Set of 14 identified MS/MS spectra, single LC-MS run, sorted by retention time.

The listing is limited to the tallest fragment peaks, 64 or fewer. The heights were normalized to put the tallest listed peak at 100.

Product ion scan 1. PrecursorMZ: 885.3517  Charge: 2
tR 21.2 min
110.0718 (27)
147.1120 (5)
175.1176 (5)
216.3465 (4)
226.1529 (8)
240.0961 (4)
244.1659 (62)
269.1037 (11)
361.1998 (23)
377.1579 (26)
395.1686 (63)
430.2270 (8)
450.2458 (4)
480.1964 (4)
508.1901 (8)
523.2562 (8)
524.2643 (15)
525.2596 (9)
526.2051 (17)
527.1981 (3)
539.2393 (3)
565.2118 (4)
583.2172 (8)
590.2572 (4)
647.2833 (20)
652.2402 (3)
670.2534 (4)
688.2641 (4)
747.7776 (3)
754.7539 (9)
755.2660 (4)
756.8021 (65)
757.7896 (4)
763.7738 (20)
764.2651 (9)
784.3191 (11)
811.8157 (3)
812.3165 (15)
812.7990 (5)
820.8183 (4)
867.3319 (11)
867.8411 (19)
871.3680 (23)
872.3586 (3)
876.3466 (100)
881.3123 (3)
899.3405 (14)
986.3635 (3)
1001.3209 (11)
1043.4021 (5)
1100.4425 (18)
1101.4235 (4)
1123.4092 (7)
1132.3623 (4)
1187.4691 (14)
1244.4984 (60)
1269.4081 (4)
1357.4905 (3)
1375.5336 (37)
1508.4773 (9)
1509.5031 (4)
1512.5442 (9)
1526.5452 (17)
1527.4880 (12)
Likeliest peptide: EQHMGSGGDSHGC[+57.0215]GEPK
Confidence in the match: 99%
Theoretical neutral mass: 1768.6893 Da; Explained intensity: 78%; Cleavages seen: 15 of 16; Neutral mass: 1768.689 Da
Peaks accounted for:
147.11	y1
244.17	y2
430.23	y4
590.26	y5
647.28	y6
871.37	y8
1043.40	y10
1100.44	y11
1187.47	y12
1244.50	y13
1375.53	y14
688.26	y14 2+
756.80	y15 2+
820.82	y16 2+
395.17	b3
526.21	b4
670.25	b6
784.32	b8
899.34	b9
986.36	b10
1123.41	b11
1526.55	b15
763.77	b15 2+
226.15	y2-H2O
811.82	y16-H2O 2+
812.32	y16-NH3 2+
240.10	b2-H2O
377.16	b3-H2O
508.19	b4-H2O
565.21	b5-H2O
652.24	b6-H2O
881.31	b9-H2O
1509.50	b15-NH3
754.75	b15-H2O 2+
755.27	b15-NH3 2+
876.35	precursor-H2O 2+
269.10	int(HM)
110.07	imm H

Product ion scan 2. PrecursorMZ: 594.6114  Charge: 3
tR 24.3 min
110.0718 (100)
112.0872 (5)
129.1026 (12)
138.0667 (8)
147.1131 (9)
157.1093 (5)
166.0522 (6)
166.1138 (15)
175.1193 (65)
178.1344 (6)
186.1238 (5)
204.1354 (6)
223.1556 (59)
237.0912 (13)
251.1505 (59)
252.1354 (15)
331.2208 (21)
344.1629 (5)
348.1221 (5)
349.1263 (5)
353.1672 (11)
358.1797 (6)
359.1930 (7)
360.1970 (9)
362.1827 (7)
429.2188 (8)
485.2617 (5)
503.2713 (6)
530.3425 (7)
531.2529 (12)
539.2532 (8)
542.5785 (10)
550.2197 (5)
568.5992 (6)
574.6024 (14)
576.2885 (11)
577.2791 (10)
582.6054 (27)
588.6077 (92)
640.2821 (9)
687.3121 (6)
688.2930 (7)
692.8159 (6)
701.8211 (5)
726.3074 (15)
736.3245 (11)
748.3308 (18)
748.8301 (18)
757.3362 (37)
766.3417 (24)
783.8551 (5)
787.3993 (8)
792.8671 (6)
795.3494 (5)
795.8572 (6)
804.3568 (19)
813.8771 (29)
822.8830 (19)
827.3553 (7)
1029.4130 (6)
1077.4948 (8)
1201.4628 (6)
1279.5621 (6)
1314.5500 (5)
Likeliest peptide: HLEAERPEDSDGDRR
Confidence in the match: 99%
Theoretical neutral mass: 1780.8089 Da; Explained intensity: 70%; Cleavages seen: 7 of 14; Neutral mass: 1780.812 Da
Peaks accounted for:
175.12	y1
331.22	y2
166.11	y2 2+
503.27	y4
252.14	y4 2+
353.17	y6 2+
701.82	y12 2+
766.34	y13 2+
822.88	y14 2+
251.15	b2
1077.49	b9
539.25	b9 2+
1279.56	b11
640.28	b11 2+
726.31	b13 2+
804.36	b14 2+
157.11	y1-H2O
429.22	y3-NH3
485.26	y4-H2O
687.31	y6-H2O
344.16	y6-H2O 2+
692.82	y12-H2O 2+
757.34	y13-H2O 2+
813.88	y14-H2O 2+
362.18	b3-H2O
795.35	b14-H2O 2+
223.16	a2
588.61	precursor-H2O 3+
110.07	imm H
112.09	imm R-NH3
795.86	b14-H2O 2+ iso1

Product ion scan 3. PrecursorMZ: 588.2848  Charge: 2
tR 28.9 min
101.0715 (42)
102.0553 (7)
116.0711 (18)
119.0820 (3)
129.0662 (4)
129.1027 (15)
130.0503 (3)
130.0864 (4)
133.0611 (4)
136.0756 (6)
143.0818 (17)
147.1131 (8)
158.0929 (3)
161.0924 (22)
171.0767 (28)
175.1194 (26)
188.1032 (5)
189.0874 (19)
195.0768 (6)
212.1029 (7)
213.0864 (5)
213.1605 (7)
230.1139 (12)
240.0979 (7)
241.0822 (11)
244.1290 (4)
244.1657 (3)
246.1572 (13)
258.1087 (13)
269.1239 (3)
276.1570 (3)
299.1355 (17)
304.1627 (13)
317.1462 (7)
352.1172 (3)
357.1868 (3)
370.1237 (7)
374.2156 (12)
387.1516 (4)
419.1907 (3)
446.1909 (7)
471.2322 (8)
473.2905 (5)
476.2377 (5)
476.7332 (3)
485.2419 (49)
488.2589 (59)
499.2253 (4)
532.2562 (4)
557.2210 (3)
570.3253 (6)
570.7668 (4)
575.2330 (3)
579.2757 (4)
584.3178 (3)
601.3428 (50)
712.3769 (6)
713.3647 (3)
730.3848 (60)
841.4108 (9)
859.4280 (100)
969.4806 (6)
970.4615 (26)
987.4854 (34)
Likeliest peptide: STQEEINQAR
Confidence in the match: 99%
Theoretical neutral mass: 1174.5578 Da; Explained intensity: 78%; Cleavages seen: 8 of 9; Neutral mass: 1174.555 Da
Peaks accounted for:
175.12	y1
246.16	y2
374.22	y3
488.26	y4
601.34	y5
730.38	y6
859.43	y7
987.49	y8
189.09	b2
317.15	b3
446.19	b4
575.23	b5
158.09	y1-NH3
357.19	y3-NH3
471.23	y4-NH3
584.32	y5-NH3
712.38	y6-H2O
713.36	y6-NH3
841.41	y7-H2O
969.48	y8-H2O
970.46	y8-NH3
485.24	y8-H2O 2+
171.08	b2-H2O
299.14	b3-H2O
557.22	b5-H2O
161.09	a2
212.10	int(TQ-H2O)
230.11	int(TQ)
240.10	int(QE-H2O)
258.11	int(QE)
387.15	int(QEE)
101.07	imm Q
102.06	imm E

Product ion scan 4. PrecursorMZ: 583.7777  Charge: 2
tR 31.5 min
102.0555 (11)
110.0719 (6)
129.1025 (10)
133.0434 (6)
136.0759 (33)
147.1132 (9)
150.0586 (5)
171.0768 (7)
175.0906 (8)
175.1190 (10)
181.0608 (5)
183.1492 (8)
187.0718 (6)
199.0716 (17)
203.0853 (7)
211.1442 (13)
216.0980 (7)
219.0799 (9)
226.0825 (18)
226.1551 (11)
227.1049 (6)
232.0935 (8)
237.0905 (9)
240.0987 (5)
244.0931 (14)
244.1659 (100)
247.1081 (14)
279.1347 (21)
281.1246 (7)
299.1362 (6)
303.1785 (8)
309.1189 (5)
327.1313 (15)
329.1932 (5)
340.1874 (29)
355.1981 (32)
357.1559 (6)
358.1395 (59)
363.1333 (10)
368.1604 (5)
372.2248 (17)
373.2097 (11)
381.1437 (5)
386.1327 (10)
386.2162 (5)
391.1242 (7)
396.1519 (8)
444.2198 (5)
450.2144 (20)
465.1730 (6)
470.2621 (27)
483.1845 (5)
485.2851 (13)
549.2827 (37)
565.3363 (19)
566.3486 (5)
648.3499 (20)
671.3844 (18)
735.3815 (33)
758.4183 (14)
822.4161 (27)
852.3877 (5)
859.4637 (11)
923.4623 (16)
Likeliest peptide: ENTSSVVM[+15.9949]QR
Confidence in the match: 99%
Theoretical neutral mass: 1165.5397 Da; Explained intensity: 34%; Cleavages seen: 8 of 9; Neutral mass: 1165.541 Da
Peaks accounted for:
175.12	y1
303.18	y2
450.21	y3
549.28	y4
648.35	y5
735.38	y6
822.42	y7
923.46	y8
244.09	b2
386.22	y3-CH4SO
485.29	y4-CH4SO
671.38	y6-CH4SO
758.42	y7-CH4SO
859.46	y8-CH4SO
226.08	b2-H2O
327.13	b3-H2O
102.06	a1
216.10	a2
373.21	int(SSVV)

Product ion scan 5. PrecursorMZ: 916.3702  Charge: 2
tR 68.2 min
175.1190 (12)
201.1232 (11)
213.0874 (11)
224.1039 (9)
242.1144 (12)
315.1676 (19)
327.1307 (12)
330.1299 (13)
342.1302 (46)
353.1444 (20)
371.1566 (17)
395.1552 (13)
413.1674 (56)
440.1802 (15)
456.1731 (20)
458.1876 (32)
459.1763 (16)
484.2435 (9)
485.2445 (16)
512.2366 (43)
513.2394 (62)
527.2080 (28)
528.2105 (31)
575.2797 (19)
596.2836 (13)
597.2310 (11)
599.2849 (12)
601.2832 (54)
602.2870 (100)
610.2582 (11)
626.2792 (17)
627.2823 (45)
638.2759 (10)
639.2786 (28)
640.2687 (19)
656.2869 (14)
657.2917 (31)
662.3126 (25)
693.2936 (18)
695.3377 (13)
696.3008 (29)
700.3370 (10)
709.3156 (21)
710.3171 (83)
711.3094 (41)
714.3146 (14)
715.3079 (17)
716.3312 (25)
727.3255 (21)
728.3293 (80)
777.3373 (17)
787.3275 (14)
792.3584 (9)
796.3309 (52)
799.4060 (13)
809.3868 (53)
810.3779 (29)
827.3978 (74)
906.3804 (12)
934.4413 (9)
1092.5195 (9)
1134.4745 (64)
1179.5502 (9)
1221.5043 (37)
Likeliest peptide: [-17.0265]-QEPGSESPMEDSPSTDR
Confidence in the match: 99%
Theoretical neutral mass: 1830.7214 Da; Explained intensity: 16%; Cleavages seen: 9 of 16; Neutral mass: 1830.726 Da
Peaks accounted for:
175.12	y1
575.28	y5
662.31	y6
777.34	y7
906.38	y8
1134.47	y10
1221.50	y11
796.33	y15 2+
395.16	b4
787.33	y15-H2O 2+
213.09	a2

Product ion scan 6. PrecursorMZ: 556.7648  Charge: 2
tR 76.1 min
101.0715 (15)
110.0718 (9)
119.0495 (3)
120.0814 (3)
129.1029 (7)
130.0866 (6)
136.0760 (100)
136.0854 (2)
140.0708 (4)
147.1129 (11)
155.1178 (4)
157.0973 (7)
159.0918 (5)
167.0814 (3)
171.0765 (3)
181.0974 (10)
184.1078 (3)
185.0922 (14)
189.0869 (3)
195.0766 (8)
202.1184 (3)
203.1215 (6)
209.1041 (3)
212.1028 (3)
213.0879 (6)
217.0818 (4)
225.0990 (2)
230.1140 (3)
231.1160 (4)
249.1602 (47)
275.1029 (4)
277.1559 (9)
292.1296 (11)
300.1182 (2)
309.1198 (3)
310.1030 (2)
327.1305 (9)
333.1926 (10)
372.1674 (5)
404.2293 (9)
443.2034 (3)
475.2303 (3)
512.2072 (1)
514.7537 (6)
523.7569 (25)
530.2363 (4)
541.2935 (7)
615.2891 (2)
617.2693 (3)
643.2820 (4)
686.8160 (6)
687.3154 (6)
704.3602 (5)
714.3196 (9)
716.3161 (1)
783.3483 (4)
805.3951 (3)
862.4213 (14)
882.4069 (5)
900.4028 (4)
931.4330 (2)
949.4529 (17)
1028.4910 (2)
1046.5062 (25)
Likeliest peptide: VMVANFGSC[+57.0215]K
Confidence in the match: 90%
Theoretical neutral mass: 1111.5154 Da; Explained intensity: 9%; Cleavages seen: 3 of 9; Neutral mass: 1111.515 Da
Peaks accounted for:
147.11	y1
783.35	y7
882.41	y8
231.12	b2
129.10	y1-H2O
130.09	y1-NH3
203.12	a2
120.08	imm F

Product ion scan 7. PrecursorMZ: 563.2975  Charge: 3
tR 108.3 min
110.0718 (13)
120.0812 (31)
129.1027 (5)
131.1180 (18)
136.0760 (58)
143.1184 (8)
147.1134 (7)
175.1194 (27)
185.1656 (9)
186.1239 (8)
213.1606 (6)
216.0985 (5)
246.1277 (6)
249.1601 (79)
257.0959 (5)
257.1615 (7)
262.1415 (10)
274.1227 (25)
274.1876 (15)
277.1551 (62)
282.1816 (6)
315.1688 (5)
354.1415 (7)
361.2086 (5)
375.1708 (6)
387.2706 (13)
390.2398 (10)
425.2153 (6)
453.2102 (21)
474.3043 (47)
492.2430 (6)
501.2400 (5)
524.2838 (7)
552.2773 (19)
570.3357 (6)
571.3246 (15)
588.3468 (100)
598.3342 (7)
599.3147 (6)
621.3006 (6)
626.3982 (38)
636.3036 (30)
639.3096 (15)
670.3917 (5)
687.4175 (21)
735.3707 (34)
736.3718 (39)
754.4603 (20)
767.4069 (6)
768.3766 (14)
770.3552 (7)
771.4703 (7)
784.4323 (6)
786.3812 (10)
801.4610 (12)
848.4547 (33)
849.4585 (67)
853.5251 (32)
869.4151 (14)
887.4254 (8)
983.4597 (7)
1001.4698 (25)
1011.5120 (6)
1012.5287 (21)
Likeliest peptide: VSEHVSFTNVNSIVR
Confidence in the match: 99%
Theoretical neutral mass: 1686.8689 Da; Explained intensity: 41%; Cleavages seen: 11 of 14; Neutral mass: 1686.871 Da
Peaks accounted for:
175.12	y1
274.19	y2
387.27	y3
474.30	y4
588.35	y5
687.42	y6
801.46	y7
453.21	b4
552.28	b5
639.31	b6
786.38	b7
887.43	b8
1001.47	b9
501.24	b9 2+
257.16	y2-NH3
570.34	y5-H2O
571.32	y5-NH3
670.39	y6-NH3
784.43	y7-NH3
621.30	b6-H2O
768.38	b7-H2O
869.42	b8-H2O
983.46	b9-H2O
425.22	a4
524.28	a5
315.17	int(TNV)
354.14	int(SEH)
110.07	imm H
120.08	imm F
Another precursor seems to contribute: IYIVGSMVDK/2 at m/z 562.80, with y1 147.11, y2 262.14, b2 277.16, y3 361.21, b3 390.24, y6 636.30, y7 735.37, y8 848.45

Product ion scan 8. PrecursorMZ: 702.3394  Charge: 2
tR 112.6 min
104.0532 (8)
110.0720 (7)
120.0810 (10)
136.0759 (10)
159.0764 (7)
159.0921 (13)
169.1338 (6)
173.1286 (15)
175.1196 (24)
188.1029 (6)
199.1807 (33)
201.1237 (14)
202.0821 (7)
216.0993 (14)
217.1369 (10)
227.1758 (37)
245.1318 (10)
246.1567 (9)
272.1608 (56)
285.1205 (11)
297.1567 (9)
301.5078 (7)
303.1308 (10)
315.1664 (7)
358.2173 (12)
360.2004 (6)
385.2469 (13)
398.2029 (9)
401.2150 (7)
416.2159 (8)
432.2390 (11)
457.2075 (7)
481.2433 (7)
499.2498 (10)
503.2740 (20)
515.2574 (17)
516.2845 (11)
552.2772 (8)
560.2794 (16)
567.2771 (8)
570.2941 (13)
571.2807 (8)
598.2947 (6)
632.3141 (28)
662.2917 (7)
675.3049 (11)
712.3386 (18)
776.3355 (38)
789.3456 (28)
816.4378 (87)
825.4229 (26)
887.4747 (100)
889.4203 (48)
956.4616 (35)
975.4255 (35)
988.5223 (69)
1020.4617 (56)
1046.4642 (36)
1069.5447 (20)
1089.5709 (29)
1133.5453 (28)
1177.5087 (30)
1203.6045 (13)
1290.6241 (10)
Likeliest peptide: LLMAWNDAENAR
Confidence in the match: 99%
Theoretical neutral mass: 1402.6663 Da; Explained intensity: 23%; Cleavages seen: 9 of 11; Neutral mass: 1402.664 Da
Peaks accounted for:
175.12	y1
246.16	y2
360.20	y3
560.28	y5
675.30	y6
789.35	y7
975.43	y8
1046.46	y9
1177.51	y10
227.18	b2
358.22	b3
199.18	a2
104.05	imm M
159.09	imm W

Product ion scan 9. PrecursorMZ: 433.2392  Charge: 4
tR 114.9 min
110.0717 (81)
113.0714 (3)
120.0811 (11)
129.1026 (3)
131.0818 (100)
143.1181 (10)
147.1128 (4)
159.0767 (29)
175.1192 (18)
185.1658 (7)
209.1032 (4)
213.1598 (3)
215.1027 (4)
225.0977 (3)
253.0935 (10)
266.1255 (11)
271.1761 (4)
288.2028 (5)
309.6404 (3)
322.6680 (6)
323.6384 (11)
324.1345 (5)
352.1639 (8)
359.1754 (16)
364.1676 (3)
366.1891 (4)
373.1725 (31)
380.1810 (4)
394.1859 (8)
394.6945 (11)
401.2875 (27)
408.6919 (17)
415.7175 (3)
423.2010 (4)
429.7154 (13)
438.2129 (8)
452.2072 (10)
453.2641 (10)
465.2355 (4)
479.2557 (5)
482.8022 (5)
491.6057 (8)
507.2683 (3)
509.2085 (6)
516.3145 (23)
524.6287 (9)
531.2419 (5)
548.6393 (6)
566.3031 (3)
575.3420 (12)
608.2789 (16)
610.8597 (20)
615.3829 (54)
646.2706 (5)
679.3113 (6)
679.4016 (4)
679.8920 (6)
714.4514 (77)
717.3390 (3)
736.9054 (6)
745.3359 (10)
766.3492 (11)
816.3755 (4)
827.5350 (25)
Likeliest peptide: SAVDHAGGAHIVVDLIR
Confidence in the match: 99%
Theoretical neutral mass: 1728.9271 Da; Explained intensity: 73%; Cleavages seen: 13 of 16; Neutral mass: 1728.928 Da
Peaks accounted for:
175.12	y1
288.20	y2
401.29	y3
516.31	y4
615.38	y5
714.45	y6
827.54	y7
482.80	y8 2+
575.34	y11 2+
610.86	y12 2+
453.26	y13 3+
736.91	y14 2+
491.61	y14 3+
524.63	y15 3+
159.08	b2
373.17	b4
766.35	b9
452.21	b10 2+
271.18	y2-NH3
131.08	a2
185.17	int(IV-CO)
209.10	int(HA)
213.16	int(IV)
215.10	int(VD)
225.10	int(DH-CO)
253.09	int(DH)
266.13	int(HAG)
352.16	int(VDH)
423.20	int(AVDH)
110.07	imm H

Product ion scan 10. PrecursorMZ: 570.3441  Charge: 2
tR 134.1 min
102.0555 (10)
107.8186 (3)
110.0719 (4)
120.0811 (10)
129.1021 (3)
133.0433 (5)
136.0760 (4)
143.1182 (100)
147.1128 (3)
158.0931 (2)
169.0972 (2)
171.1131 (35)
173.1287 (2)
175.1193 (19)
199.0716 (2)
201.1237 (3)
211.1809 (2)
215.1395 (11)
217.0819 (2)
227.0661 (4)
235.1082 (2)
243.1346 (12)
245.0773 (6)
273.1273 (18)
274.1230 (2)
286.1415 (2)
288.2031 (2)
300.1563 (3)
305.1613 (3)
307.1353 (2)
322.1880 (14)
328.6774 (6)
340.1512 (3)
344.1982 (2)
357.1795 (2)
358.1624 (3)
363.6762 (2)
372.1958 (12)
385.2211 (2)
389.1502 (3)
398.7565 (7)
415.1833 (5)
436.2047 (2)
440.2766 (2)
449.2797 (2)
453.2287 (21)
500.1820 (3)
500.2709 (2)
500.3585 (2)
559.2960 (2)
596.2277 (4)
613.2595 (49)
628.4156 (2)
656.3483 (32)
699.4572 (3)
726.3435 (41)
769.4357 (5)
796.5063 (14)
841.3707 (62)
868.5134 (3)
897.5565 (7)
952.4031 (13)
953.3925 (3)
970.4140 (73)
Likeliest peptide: LETPAQVLLR
Confidence in the match: 90%
Theoretical neutral mass: 1138.6710 Da; Explained intensity: 14%; Cleavages seen: 7 of 9; Neutral mass: 1138.674 Da
Peaks accounted for:
175.12	y1
288.20	y2
500.36	y4
628.42	y5
699.46	y6
796.51	y7
398.76	y7 2+
897.56	y8
449.28	y8 2+
243.13	b2
158.09	y1-NH3
440.28	y8-H2O 2+
215.14	a2
102.06	imm E

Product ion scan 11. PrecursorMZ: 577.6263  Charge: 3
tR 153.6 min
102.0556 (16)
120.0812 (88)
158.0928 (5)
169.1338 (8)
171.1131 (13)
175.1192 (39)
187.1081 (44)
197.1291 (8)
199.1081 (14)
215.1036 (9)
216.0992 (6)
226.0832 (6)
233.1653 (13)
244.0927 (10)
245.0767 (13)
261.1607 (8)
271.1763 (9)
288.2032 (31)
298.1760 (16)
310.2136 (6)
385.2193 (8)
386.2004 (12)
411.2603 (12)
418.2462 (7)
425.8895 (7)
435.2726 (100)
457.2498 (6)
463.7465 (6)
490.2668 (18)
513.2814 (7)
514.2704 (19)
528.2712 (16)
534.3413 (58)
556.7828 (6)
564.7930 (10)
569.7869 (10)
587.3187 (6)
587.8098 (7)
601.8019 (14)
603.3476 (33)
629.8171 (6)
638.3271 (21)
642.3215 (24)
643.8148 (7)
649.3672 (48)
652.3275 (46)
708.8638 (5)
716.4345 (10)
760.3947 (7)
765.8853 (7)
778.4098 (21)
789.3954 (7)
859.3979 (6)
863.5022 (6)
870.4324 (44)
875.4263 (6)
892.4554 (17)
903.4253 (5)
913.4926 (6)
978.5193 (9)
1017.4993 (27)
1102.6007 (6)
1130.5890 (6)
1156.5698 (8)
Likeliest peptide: DVDEVASLLHTSVMSK
Confidence in the match: 90%
Theoretical neutral mass: 1729.8557 Da; Explained intensity: 14%; Cleavages seen: 5 of 15; Neutral mass: 1729.857 Da
Peaks accounted for:
652.33	y6
789.40	y7
1102.60	y10
587.32	y11 2+
215.10	b2
386.20	y7-H2O 2+
187.11	a2
102.06	imm E
Another precursor seems to contribute: RLDQELDFILSQQK/3 at m/z 578.31, with b3 385.22, y4 490.27, b4 513.28, y5 603.35, b5 642.32, y6 716.43, y7 863.50, b7 870.43, b8 1017.50, b9 1130.59

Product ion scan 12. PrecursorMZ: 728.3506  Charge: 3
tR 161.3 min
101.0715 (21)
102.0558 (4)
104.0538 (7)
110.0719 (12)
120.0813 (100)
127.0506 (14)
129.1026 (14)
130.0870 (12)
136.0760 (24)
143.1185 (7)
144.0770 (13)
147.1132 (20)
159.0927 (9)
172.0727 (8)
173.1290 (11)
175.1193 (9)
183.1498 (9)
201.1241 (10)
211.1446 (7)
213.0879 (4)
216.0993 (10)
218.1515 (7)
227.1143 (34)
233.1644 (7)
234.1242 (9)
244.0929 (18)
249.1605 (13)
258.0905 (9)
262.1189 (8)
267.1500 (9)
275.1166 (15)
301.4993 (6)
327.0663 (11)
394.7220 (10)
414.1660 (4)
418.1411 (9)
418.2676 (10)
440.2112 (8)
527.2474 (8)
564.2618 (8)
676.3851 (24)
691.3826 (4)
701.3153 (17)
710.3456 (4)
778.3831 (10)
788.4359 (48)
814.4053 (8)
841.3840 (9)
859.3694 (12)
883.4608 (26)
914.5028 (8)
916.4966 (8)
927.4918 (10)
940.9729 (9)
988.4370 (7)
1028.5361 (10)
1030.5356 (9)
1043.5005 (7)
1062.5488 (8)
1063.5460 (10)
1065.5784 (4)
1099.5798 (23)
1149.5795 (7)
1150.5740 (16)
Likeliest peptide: QSSQLEADFFNQPC[+57.0215]ISLAK
Confidence in the match: 99%
Theoretical neutral mass: 2182.0365 Da; Explained intensity: 38%; Cleavages seen: 9 of 18; Neutral mass: 2182.030 Da
Peaks accounted for:
147.11	y1
218.15	y2
418.27	y4
691.38	y6
788.44	y7
394.72	y7 2+
916.50	y8
1030.54	y9
940.97	y16 2+
216.10	b2
129.10	y1-H2O
130.09	y1-NH3
201.12	y2-NH3
414.17	b4-NH3
527.25	b5-NH3
988.44	b9-H2O
101.07	a1
102.06	imm E
120.08	imm F

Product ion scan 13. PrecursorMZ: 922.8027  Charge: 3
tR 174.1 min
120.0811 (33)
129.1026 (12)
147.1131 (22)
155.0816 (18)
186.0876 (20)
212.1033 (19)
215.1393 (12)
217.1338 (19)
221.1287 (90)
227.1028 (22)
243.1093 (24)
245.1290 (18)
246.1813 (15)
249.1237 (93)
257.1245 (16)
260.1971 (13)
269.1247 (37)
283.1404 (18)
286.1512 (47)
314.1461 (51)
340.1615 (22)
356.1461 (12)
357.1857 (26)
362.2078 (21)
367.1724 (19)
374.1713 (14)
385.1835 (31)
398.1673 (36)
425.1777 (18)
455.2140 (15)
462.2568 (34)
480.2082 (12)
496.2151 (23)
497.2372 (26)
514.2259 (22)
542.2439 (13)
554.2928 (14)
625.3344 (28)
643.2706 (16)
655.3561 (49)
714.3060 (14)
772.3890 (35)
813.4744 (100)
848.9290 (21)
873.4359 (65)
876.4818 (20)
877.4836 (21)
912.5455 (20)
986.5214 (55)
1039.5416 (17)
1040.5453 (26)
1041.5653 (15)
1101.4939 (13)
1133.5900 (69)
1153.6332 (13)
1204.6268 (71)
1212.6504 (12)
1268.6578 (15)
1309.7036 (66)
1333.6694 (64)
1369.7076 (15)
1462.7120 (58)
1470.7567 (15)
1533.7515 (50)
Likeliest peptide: TFITSDFMTGIAATPGNEVPEEVVLK
Confidence in the match: 90%
Theoretical neutral mass: 2765.3833 Da; Explained intensity: 35%; Cleavages seen: 9 of 25; Neutral mass: 2765.386 Da
Peaks accounted for:
147.11	y1
260.20	y2
813.47	y7
912.55	y8
1212.65	y11
1309.70	y12
655.36	y12 2+
249.12	b2
362.21	b3
1101.49	b10
129.10	y1-H2O
221.13	a2
269.12	int(PGN)
356.15	int(PEE)
398.17	int(PGNE)
455.21	int(EVPE)
497.24	int(PGNEV)
120.08	imm F

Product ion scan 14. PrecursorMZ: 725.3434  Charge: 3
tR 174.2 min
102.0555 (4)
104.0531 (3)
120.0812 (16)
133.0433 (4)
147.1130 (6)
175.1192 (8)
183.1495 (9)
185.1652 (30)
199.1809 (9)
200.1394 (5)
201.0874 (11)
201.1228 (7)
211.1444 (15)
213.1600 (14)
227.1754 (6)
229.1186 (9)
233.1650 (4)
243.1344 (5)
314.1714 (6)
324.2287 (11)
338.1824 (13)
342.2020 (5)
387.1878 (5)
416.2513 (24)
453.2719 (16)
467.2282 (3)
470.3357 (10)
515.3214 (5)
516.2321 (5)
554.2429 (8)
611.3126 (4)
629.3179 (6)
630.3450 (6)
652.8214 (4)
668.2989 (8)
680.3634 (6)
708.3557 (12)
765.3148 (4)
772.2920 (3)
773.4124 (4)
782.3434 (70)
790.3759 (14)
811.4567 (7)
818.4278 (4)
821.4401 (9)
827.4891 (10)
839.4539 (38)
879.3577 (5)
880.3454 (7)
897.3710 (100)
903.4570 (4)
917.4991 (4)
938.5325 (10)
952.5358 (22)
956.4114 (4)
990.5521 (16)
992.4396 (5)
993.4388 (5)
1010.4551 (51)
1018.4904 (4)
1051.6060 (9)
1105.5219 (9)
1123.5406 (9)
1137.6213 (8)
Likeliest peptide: MSSFGDFIALSDIC[+57.0215]DVPTAK
Confidence in the match: 90%
Theoretical neutral mass: 2173.0071 Da; Explained intensity: 15%; Cleavages seen: 10 of 19; Neutral mass: 2173.008 Da
Peaks accounted for:
147.11	y1
416.25	y4
515.32	y5
630.35	y6
790.38	y7
903.46	y8
1018.49	y9
1105.52	y10
772.29	b7
956.41	b9
200.14	y2-H2O
201.12	y2-NH3
104.05	imm M
120.08	imm F
133.04	imm C(cam)
Another precursor seems to contribute: LVPLLETGDIIIDGGNSEYR/3 at m/z 725.38, with y1 175.12, b2 213.16, y2 338.18, y3 467.23, y5 668.30, y7 782.34, y8 897.37, y9 1010.46, b10 1051.61, y10 1123.54

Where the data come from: Recorded for this sample: organism: Gallus gallus; fraction: high-pH fraction 7. Digestion enzyme: trypsin. Mass spectrometer Q Exactive, fragmentation HCD.